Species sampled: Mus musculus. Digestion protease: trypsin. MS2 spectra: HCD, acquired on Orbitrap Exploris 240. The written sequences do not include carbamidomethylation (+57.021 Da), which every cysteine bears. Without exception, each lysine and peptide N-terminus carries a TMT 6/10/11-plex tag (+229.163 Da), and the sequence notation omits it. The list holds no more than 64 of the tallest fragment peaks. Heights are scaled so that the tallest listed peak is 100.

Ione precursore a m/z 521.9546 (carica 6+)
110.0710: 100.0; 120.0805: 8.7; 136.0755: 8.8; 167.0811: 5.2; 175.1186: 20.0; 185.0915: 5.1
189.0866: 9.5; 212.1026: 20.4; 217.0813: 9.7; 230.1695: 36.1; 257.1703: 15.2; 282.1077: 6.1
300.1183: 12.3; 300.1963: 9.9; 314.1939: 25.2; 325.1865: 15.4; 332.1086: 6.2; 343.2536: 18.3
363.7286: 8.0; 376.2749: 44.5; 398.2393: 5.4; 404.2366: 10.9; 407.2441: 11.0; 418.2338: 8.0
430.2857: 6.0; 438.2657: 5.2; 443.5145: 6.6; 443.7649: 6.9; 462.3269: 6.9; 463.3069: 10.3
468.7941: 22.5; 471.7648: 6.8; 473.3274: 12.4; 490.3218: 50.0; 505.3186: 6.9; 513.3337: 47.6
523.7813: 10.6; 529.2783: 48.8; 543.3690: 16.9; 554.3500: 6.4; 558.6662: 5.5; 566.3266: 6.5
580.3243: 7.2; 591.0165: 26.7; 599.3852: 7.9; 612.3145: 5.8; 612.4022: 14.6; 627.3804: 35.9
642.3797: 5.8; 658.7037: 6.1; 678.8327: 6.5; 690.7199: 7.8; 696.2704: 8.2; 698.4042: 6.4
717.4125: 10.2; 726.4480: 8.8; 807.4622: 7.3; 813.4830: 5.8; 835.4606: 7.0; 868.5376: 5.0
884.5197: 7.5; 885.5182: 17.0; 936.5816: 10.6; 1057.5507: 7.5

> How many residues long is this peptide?
The peptide has 21 residues.

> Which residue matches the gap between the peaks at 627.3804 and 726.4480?
The distance between the peaks is 99.0676, which fits the residue mass of valine (V), 99.0684.

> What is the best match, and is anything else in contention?
LFHVSEDPSDPNEKHPNLVHK
Probability correct: 99%

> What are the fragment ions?
ion	m/z
H immonium	110.0710
b2	490.3218
b7^2+	529.2783
y2	513.3337
y1	376.2749
intact tag	230.1695
b3	627.3804
y11^3+	591.0165
b3^2+	314.1939
y6^2+	468.7941
internal-PN	212.1026
b1	343.2536
internal-PNL	325.1865
y2^2+	257.1703
y3	612.4022
internal-DPS	300.1183
b5^2+	407.2441
y6	936.5816
internal-SE	217.0813
internal-SE-CO	189.0866
b4	726.4480
F immonium	120.0805
b4^2+	363.7286
a3	599.3852
y14^3+	690.7199
b7	1057.5507
internal-PNEKH	835.4606
a2	462.3269
b6^2+	471.7648
b10^2+	678.8327
internal-PNEK	698.4042
internal-SED	332.1086
internal-DPS-H2O	282.1077
b9-H2O^2+	612.3145
b5	813.4830
y10^3+	558.6662
b5-H2O^2+	398.2393
internal-PS-H2O	167.0811
internal-PS	185.0915

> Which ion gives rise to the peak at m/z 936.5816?
The annotation at m/z 936.5816 is y6, which stands for the last 6 residues (PNLVHK), charge 1+.

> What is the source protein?
Glycogen debranching enzyme (Agl, F8VPN4), residues 1338 to 1358.

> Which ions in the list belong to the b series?
b1, b2, b3, b4, b5, b6, b7 and b10.

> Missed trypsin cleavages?
It contains 1, located after K14.